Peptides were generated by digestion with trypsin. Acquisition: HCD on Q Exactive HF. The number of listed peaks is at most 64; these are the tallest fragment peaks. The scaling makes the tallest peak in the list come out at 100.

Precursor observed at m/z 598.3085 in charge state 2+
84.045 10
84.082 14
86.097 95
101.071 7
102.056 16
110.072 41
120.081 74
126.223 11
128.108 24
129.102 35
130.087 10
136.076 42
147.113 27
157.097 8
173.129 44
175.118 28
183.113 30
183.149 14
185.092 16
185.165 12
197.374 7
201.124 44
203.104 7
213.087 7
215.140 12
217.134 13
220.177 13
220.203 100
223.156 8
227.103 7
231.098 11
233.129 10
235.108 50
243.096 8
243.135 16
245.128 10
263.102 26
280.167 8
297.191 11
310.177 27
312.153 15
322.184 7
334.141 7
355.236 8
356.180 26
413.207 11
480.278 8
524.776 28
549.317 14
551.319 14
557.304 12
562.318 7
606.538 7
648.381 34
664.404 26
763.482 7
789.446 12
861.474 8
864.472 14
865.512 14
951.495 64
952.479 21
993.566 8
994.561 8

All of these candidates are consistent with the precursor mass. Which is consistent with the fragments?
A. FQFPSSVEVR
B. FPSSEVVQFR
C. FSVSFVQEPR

B, that is, FPSSEVVQFR.

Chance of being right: 99%
Fragment assignments:
175.118 → y1 +R
322.184 → y2 +F
549.317 → y4 +VQ
648.381 → y5 +V
864.472 → y7 +SE
951.495 → y8 +S
524.776 → y9(2+) +P
245.128 → b2 +FP
217.134 → a2
84.045 → E-18 immonium
101.071 → Q immonium
102.056 → E immonium
120.081 → F immonium
Likely co-fragmented peptide: VTETVLAAVYK (2+), giving y1 147.113, b2 201.124, y2 310.177, y4 480.278, y5 551.319, y6 664.404, y9 993.566